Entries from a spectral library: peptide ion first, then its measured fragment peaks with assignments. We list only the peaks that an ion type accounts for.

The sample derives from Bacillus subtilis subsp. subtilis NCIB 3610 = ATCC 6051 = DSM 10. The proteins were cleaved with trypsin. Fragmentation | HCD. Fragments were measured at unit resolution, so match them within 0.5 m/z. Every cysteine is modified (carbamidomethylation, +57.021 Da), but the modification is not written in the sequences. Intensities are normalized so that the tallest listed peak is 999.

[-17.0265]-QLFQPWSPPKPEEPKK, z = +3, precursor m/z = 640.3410
{225.08, 49} <b2>
{258.10, 54} <y2-NH3>
{275.13, 46} <y2>
{344.15, 66} <a3>
{372.20, 393} <y3>
{373.19, 49} <y3 iso1>
{476.89, 36} <y8 2+>
{500.23, 51} <b4>
{525.51, 384} <y9 2+>
{568.63, 104} <y10 2+>
{612.19, 82} <y5-H2O>
{661.99, 111} <y11 2+>
{701.46, 113} <y12-H2O 2+ or b12-NH3 2+>
{710.55, 999} <y12 2+>
{727.33, 179} <y6>
{728.35, 48} <y6 iso1>
{952.43, 121} <y8>
{1049.51, 323} <y9>
{1050.50, 92} <y9 iso1>
{1136.63, 147} <y10>
{1137.48, 56} <y10 iso1>
Confidence: 99%

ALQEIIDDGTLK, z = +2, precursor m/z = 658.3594
{242.06, 202} <y2-H2O>
{260.17, 171} <y2>
{285.20, 50} <a3>
{313.21, 365} <b3>
{343.19, 56} <y3-H2O>
{361.21, 82} <y3>
{381.18, 85} <y7 2+>
{400.25, 93} <y4-H2O>
{414.18, 78} <a4>
{418.25, 396} <y4>
{419.23, 57} <y4 iso1>
{424.18, 46} <b4-H2O>
{425.13, 68} <b4-NH3>
{442.12, 351} <b4>
{443.14, 77} <b4 iso1>
{502.19, 117} <y9 2+>
{527.18, 101} <a5>
{533.20, 408} <y5>
{534.24, 65} <y5 iso1>
{555.21, 101} <b5>
{630.24, 71} <y6-H2O>
{648.21, 716} <y6>
{743.23, 51} <y7-H2O>
{761.25, 999} <y7>
{762.37, 279} <y7 iso1>
{856.40, 47} <y8-H2O>
{874.39, 603} <y8>
{875.53, 197} <y8 iso1>
{985.44, 124} <y9-H2O>
{1003.46, 647} <y9>
{1004.50, 288} <y9 iso1>
{1114.53, 208} <y10-NH3>
{1115.62, 93} <y10-NH3 iso1>
{1131.56, 166} <y10>
{1132.62, 83} <y10 iso1>
Confidence: 99%

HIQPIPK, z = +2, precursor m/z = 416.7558
{223.15, 306} <a2>
{226.16, 270} <y2-H2O>
{244.15, 999} <y2>
{251.19, 268} <b2>
{339.19, 226} <y3-H2O>
{357.31, 29} <y3>
{361.16, 436} <b3-H2O>
{379.16, 447} <b3>
{380.27, 67} <b3 iso1>
{454.21, 67} <y4>
{459.24, 24} <b4-NH3>
{476.22, 73} <b4>
{561.25, 128} <a5>
{565.20, 135} <y5-NH3>
{566.23, 56} <y5-NH3 iso1>
{582.30, 37} <y5>
{589.25, 386} <b5>
{590.22, 86} <b5 iso1>
{695.32, 79} <y6>
Confidence: 99%

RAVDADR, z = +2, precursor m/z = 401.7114
{211.21, 95} <b2-NH3>
{228.16, 57} <b2>
{273.07, 123} <y2-NH3>
{290.18, 29} <y2>
{299.28, 60} <a3>
{310.19, 25} <b3-NH3>
{327.29, 105} <b3>
{344.22, 102} <y3-NH3>
{361.31, 971} <y3>
{425.24, 252} <b4-NH3>
{426.29, 21} <b4-NH3 iso1>
{442.19, 999} <b4>
{443.15, 177} <b4 iso1>
{459.21, 49} <y4-NH3>
{476.24, 115} <y4>
{496.16, 59} <b5-NH3>
{497.17, 18} <b5-NH3 iso1>
{513.20, 214} <b5>
{514.18, 33} <b5 iso1>
{575.18, 192} <y5>
{576.13, 24} <y5 iso1>
{611.16, 214} <b6-NH3>
{612.19, 37} <b6-NH3 iso1>
{628.19, 903} <b6>
{629.29, 248} <b6 iso1>
{646.24, 529} <y6>
{647.25, 94} <y6 iso1>
Confidence: 99%

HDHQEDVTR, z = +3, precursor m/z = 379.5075
{225.11, 127} <a2>
{245.64, 202} <y4 2+>
{253.15, 390} <b2>
{258.14, 93} <y2-H2O>
{276.11, 436} <y2>
{310.34, 141} <y5 2+>
{324.12, 182} <b5 2+>
{372.10, 999} <b3-H2O>
{373.80, 989} <prec-H2O 3+>
{375.15, 552} <y3>
{376.17, 129} <y3 iso1>
{390.18, 296} <b3>
{490.20, 754} <y4>
{500.31, 235} <y8 2+>
{619.19, 392} <y5>
{620.18, 140} <y5 iso1>
{747.24, 72} <y6>
Confidence: 99%